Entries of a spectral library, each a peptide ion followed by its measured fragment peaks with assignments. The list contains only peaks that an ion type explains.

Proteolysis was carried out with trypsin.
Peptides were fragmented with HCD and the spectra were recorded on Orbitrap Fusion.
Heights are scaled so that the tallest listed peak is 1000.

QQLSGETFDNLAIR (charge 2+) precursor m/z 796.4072
788.406  1000 <prec-H2O²⁺+2i>
240.098  972 <b2-NH3>
1224.612  935 <y11+2i>
1223.609  919 <y11+i>
239.114  793 <b2-H2O>
787.904  784 <prec-H2O²⁺+i>
1222.606  769 <y11>
257.124  733 <b2>
1337.696  716 <y12+2i>
1136.576  650 <y10+i>
1336.692  639 <y12+i>
949.510  623 <y8>
175.119  588 <y1>
586.367  505 <y5>
1135.573  504 <y10>
1335.689  458 <y12>
787.403  451 <prec-H2O²⁺>
353.182  427 <b3-NH3>
201.123  404 <internal-LS>
848.464  355 <y7>
359.240  302 <y3>
352.198  286 <b3-H2O>
701.394  246 <y6>
440.214  214 <b4-NH3>
370.209  211 <b3>
288.203  208 <y2>
173.128  201 <internal-LS-CO>
1079.552  172 <y9+i>
1078.549  166 <y9>
274.103  139 <internal-SGE>
472.324  124 <y4>
187.071  105 <internal-GE>
Confidence in the match: almost certain, 99%

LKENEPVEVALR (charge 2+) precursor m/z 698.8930
783.471  1000 <y7>
1157.603  839 <y10+2i>
1156.600  742 <y10+i>
1155.596  578 <y10>
242.186  494 <b2>
1028.561  392 <y9+2i>
1027.558  391 <y9+i>
1026.554  329 <y9>
643.354  277 <y11²⁺+2i>
371.229  271 <b3>
175.119  250 <y1>
642.852  239 <y11²⁺+i>
642.351  172 <y11²⁺>
614.313  158 <b5>
913.516  149 <y8+i>
458.308  143 <y4>
912.512  140 <y8>
359.240  130 <y3>
587.350  96 <y5>
353.218  95 <b3-H2O>
373.135  94 <internal-ENE>
225.159  74 <b2-NH3>
597.292  61 <b5-NH3>
468.244  61 <b4-NH3>
501.230  58 <internal-KENE>
1137.584  58 <y10-H2O>
288.203  54 <y2>
355.124  53 <internal-ENE-H2O>
690.390  49 <prec-H2O²⁺+i>
485.272  48 <b4>
686.419  47 <y6>
689.891  44 <prec-H2O²⁺>
Confidence in the match: almost certain, 99%